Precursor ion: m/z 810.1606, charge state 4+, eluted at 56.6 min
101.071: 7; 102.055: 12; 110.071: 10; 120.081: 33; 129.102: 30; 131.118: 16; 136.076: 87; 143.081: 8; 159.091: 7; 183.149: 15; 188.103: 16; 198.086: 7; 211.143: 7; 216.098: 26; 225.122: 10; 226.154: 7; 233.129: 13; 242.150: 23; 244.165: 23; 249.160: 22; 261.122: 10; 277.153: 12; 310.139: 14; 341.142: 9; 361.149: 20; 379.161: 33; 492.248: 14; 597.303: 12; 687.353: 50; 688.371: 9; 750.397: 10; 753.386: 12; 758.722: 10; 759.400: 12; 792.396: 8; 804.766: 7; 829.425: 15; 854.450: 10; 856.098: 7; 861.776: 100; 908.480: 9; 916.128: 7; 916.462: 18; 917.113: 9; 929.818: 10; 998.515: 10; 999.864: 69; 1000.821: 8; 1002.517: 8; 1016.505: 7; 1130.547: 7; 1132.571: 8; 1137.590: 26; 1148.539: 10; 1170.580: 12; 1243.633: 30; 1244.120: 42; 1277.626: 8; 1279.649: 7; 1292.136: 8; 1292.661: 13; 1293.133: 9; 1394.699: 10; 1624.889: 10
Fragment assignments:
y2: 244.17
y3²⁺: 188.10
y6: 753.39
y7: 854.45
y9: 1130.55
y10: 1277.63
y19²⁺: 1137.59
y19³⁺: 758.72
y21²⁺: 1243.63
y21³⁺: 829.43
y22²⁺: 1292.14
y22³⁺: 861.78
y23³⁺: 916.13
b2: 216.10
b3: 379.16
b4: 492.25
b10: 1148.54
y1-H2O: 129.10
y2-H2O: 226.15
y4-NH3²⁺: 261.12
y11-NH3²⁺: 687.35
b2-H2O: 198.09
b3-H2O: 361.15
YI-CO internal: 249.16
YI internal: 277.15
PPD internal: 310.14
E immonium: 102.06
F immonium: 120.08
Y immonium: 136.08
y23³⁺ M+1: 916.46
Proposed peptide: NTYIYPPDPSMRIIADIFEFTSKYMPK
Probability correct: 99%
Close rivals: n/a
PTMs: none | Precursor error: +6.4 ppm | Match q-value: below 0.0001 | From protein: methylmalonyl-CoA mutase (Amuc_1983, B2UNS8) | Protein's organism: Akkermansia muciniphila | Precursor neutral mass: 3236.613 Da

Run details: Sample source (organism): Akkermansia muciniphila ATCC BAA-835. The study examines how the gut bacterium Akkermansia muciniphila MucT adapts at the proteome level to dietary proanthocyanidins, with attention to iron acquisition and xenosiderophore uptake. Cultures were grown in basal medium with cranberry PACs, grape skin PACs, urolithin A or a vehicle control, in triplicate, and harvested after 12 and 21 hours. Sample details: strain: MucT (ATCC BAA-835); material: cells; medium: basal medium; treatment: vehicle control; time: 21 h. Cleavage enzyme: trypsin. For these measurements the instrument was Orbitrap Exploris 480 and fragmentation was done by HCD.